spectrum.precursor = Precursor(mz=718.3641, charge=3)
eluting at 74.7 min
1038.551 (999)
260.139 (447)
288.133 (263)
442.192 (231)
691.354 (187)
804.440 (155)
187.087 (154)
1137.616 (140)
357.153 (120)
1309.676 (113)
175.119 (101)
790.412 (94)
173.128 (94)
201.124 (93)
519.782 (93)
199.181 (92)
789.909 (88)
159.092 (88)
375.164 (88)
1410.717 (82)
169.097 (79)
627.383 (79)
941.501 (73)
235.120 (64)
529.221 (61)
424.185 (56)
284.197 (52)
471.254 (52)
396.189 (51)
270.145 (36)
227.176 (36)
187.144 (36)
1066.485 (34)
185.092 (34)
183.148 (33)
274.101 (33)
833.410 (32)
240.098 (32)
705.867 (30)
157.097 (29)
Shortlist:
1. TWSISPATGDVPHLSC[Carbamidomethyl]LGVR: high
Modified residues: carbamidomethylation on C16; Molecular formula: C94H149N27O29S; Mass error: -1.4 ppm; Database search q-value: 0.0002; Residues whose order the peaks leave open: T1-W2, P6-A7, G9-D10, S15-V19
Fragment matches: 175.119 = y1+, 691.354 = y6+, 804.440 = y7+, 941.501 = y8+, 471.254 = y8++, 1038.551 = y9+, 519.782 = y9++, 1137.616 = y10+, 1309.676 = y12+, 1410.717 = y13+, 705.867 = y13++, 789.909 = y15++, 833.410 = y16++, 288.133 = b2+, 375.164 = b3+, 357.153 = b3-H2O+, 260.139 = a2+, 157.097 = internal-GV, 169.097 = internal-PA, 173.128 = internal-SI-CO, 185.092 = internal-SP, 201.124 = internal-SI, 235.120 = internal-PH, 270.145 = internal-PAT, 442.192 = internal-PATGD, 159.092 = immonium W, 790.412 = y15++ isotope

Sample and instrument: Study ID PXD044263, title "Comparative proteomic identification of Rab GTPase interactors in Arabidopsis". The analysed material came from Arabidopsis thaliana. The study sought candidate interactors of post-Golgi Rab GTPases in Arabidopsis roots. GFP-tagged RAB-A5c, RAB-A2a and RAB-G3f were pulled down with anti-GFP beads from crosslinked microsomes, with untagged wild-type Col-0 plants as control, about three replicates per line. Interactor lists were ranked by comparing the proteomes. Protease for the digest: trypsin. Acquired on Q Exactive.